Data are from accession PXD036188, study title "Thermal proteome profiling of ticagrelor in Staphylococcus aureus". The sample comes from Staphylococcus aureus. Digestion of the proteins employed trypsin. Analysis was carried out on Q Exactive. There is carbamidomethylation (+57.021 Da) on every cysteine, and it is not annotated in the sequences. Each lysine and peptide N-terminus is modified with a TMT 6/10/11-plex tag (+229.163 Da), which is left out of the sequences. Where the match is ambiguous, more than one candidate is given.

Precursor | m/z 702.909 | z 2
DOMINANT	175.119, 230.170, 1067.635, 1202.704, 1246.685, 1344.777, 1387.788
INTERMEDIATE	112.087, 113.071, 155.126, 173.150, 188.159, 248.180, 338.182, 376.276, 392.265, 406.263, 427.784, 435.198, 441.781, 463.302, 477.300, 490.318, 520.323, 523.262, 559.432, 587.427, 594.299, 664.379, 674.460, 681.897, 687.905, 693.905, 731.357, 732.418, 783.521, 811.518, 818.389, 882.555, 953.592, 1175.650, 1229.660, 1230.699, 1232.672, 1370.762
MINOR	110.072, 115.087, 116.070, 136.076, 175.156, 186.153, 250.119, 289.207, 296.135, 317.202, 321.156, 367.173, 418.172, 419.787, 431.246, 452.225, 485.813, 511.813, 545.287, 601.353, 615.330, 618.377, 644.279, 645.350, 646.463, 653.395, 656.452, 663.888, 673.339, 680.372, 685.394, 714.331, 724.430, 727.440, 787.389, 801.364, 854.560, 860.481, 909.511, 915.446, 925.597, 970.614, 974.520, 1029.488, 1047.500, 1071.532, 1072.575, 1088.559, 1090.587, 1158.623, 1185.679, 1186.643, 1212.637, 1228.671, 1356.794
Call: KSHAANYR (confidence 99%)
Modified residues: only the fixed ones | Calculated mass: 1403.8039 Da | Matched intensity: 48%
Fragment ions: 110.072 -> immonium H, 112.087 -> immonium R-NH3, 136.076 -> immonium Y, 175.119 -> y1, 230.170 -> whole tag, 296.135 -> SHA internal, 321.156 -> y2-NH3, 338.182 -> y2, 367.173 -> SHAA internal, 435.198 -> y3-NH3, 441.781 -> b4(2+), 452.225 -> y3, 477.300 -> b5(2+), 523.262 -> y4, 559.432 -> a1, 587.427 -> b1, 594.299 -> y5, 646.463 -> a2, 656.452 -> b2-H2O, 674.460 -> b2, 693.905 -> precursor-H2O(2+), 714.331 -> y6-NH3, 731.357 -> y6, 783.521 -> a3, 801.364 -> y7-NH3, 811.518 -> b3, 818.389 -> y7, 854.560 -> a4, 882.555 -> b4, 925.597 -> a5, 953.592 -> b5, 1067.635 -> b6, 1202.704 -> a7, 1230.699 -> b7